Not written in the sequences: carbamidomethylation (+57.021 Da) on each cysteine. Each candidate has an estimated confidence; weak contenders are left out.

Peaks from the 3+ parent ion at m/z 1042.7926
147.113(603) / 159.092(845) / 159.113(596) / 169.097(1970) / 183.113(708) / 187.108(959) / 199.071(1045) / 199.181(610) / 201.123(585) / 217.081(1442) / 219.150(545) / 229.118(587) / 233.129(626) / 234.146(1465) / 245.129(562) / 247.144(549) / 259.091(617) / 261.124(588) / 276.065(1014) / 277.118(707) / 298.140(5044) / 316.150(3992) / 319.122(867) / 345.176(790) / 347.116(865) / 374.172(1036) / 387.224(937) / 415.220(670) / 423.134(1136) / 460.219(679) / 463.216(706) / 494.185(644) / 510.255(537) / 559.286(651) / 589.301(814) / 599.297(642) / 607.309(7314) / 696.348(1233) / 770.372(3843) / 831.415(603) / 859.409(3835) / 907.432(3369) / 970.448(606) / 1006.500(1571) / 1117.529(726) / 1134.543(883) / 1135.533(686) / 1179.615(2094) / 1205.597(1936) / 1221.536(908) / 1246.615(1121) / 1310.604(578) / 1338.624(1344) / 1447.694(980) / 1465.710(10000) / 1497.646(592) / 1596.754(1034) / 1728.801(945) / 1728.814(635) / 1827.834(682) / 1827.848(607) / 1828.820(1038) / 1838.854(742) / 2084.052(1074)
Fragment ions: y1 (147.11); imm. W (159.09); a2 (159.11); b2-H2O (169.10); b2 (187.11); SE-H2O internal (199.07); EV-CO internal (201.12); SE internal (217.08); VF-CO internal (219.15); EV internal (229.12); PY-CO internal (233.13); y2 (234.15); PF internal (245.13); VF internal (247.14); PY internal (261.12); DC internal (276.07); FE internal (277.12); b3-H2O (298.14); b3 (316.15); CW-CO internal (319.12); y3-H2O (345.18); CW internal (347.12); PFE internal (374.17); a4 (387.22); b4 (415.22); FDC internal (423.13); PYAQ internal (460.22); SEVF internal (463.22); CWF internal (494.19); y4 (510.26); PYAQV internal (559.29); y5-H2O (589.30); y5 (607.31); PYAQVH internal (696.35); y6 (770.37); y7 (907.43); y8 (1006.50); y9-NH3 (1117.53); y10 (1205.60); y12-H2O (1447.69); y12 (1465.71); y13 (1596.75); y16 (1827.83)
Sequence: VSEVFDCWFESGSMPYAQVHYPFESK
Probability: 99%
Could also be: -
Mods: only the fixed ones
Formula: C144H196N32O43S2
Monoisotopic mass: 3125.3575 Da
Precursor mass error: -0.5 ppm
Protein match: Isoleucine--tRNA ligase, cytoplasmic (Iars1, G3HP24)
Location: 520-545
Neutral mass: 3125.356 Da

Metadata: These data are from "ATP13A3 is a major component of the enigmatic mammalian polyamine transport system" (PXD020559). Sample from Cricetulus griseus. The study asks why mutant Chinese hamster ovary cells (CHO-MG) take up less polyamine and resist the polyamine synthesis inhibitor MGBG. Label-free membrane proteomics compared four biological replicates each of wild-type CHO and CHO-MG cells, alongside genome sequencing and knockdown or complementation of ATP13A3. Experimental condition: strain: CHO cells; material: cells; extract: membrane fraction. Proteins were digested with trypsin. The peptides were measured on Q Exactive HF. Processing: isotope clusters collapsed and converted to charge 1; other peaks left as measured.